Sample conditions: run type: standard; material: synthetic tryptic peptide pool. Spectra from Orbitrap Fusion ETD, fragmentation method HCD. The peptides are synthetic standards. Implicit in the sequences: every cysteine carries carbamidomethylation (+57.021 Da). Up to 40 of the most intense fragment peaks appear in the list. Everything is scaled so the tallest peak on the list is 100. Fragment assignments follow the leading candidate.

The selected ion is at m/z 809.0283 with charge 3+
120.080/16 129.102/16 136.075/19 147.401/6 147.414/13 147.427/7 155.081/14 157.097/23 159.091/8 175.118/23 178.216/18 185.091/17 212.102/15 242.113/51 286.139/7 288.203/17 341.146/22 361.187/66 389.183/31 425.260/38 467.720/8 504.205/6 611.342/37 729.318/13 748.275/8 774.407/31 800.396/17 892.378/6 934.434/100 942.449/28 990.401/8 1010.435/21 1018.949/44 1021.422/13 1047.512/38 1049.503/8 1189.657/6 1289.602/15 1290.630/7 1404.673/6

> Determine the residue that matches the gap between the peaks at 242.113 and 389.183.
A residue mass of 147.068, that of phenylalanine (F), matches the observed gap of 147.070.

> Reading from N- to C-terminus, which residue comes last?
Arginine, written R.

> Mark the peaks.
934.434 y6, 361.187 a4, 242.113 b3, 1018.949 y15++, 1047.512 y7, 425.260 y3, 611.342 y4, 774.407 y5, 389.183 b4, 157.097 a2, 175.118 y1, 341.146 internal PNE, 1010.435 y15-NH3++, 136.075 immonium Y, 288.203 y2, 185.091 b2, 120.080 immonium F, 212.102 internal PN, 1289.602 y9, 155.081 internal PG, 729.318 b7, 1021.422 b9, 159.091 immonium W, 467.720 y6++, 748.275 internal PNEYED, 892.378 b8, 504.205 internal PNEY

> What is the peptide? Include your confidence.
1) SPGFPNEYEDNQICYWHIR	0.99

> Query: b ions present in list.
b2, b3, b4, b7, b8 and b9.

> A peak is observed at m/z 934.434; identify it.
The peak at m/z 934.434 belongs to y6, i.e. the last 6 residues (CYWHIR), charge 1+.

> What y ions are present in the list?
y1, y2, y3, y4, y5, y6, y7, y9 and y15.